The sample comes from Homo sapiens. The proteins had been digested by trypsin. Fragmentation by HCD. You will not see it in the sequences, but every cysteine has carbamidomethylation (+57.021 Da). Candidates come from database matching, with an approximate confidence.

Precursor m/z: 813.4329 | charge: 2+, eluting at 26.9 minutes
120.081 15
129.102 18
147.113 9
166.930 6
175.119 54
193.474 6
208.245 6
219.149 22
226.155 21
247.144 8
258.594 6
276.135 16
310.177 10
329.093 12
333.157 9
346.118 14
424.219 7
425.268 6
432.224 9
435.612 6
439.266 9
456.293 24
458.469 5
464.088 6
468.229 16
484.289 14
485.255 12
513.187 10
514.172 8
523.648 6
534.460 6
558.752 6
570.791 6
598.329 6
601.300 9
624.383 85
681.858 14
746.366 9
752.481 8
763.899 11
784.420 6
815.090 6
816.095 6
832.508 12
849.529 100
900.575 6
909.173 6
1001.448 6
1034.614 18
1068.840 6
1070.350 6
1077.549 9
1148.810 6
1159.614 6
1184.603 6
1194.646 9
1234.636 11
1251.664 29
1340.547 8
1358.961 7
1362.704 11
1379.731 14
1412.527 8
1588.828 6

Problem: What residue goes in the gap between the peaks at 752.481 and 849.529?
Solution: The residue mass of proline (P) is 97.053, which matches the gap of 97.048.

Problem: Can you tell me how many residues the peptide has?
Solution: Residues: 15.

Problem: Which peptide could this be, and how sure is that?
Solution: VFQGCGQPKPAPALR [99%]

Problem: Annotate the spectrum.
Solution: y1 = 175.119, y4 = 456.293, y6 = 624.383, y7 = 752.481, y8 = 849.529, y8++ = 425.268, y10 = 1034.614, y11 = 1194.646, y12 = 1251.664, y13 = 1379.731, y14++ = 763.899, b2 = 247.144, b4 = 432.224, y4-NH3 = 439.266, y8-NH3 = 832.508, y12-NH3 = 1234.636, y13-NH3 = 1362.704, y13-NH3++ = 681.858, a2 = 219.149, internal PK = 226.155, internal FQ = 276.135, internal FQG = 333.157, internal QGC = 346.118, F immonium = 120.081